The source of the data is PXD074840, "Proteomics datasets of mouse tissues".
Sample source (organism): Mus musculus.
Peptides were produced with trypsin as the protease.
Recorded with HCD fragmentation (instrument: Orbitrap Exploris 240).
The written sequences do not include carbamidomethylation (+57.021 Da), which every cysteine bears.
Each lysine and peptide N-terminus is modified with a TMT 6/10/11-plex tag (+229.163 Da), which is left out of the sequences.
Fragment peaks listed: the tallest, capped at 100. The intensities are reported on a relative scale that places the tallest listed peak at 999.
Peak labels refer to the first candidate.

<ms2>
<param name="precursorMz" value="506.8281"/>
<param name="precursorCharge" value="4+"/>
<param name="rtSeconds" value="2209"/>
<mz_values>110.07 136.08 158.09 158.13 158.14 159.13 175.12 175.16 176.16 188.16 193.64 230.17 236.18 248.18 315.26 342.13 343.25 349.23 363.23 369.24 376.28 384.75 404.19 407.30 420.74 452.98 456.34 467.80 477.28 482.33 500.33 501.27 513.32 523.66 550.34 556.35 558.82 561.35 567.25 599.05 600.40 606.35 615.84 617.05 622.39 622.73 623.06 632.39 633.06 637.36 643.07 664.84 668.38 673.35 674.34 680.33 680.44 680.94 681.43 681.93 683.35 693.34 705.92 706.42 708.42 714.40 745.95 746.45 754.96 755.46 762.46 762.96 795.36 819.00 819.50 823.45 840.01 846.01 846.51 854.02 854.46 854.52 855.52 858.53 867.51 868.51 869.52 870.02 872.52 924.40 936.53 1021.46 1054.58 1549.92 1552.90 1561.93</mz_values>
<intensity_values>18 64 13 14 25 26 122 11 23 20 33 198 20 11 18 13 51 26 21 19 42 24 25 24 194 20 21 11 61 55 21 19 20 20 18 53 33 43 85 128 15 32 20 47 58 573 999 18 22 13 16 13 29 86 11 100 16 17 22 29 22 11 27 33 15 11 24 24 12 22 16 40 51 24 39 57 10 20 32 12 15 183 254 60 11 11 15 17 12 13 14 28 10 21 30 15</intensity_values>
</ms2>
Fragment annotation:
136.08: Y immonium
230.17: whole tag
315.26: a1
343.25: b1
376.28: y1
407.30: b3^2
452.98: b6^3
456.34: b2
500.33: b5^2
513.32: y4^2
523.66: y7^3
550.34: b8^3
561.35: y8^3
606.35: y6^2
668.38: y3
Sequence: LIKGEKYEK
Conf.: strong
Modifications: only the fixed ones
Chemical formula: C83[13C]16H166N16[15N]4O23
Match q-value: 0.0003
Protein match: Succinyl-CoA:3-ketoacid coenzyme A transferase 1, mitochondrial (Oxct1, Q9D0K2)
Neutral mass: 2023.283 Da
Residues the ladder does not order: G4-E5, Y7-E8
Apparently also in the isolation window: RLPEDLYNDR (3+, m/z 507.27): y1 175.12, y3 404.19, y4 567.25, y5 680.33, y6 795.36, y7 924.40, y8 1021.46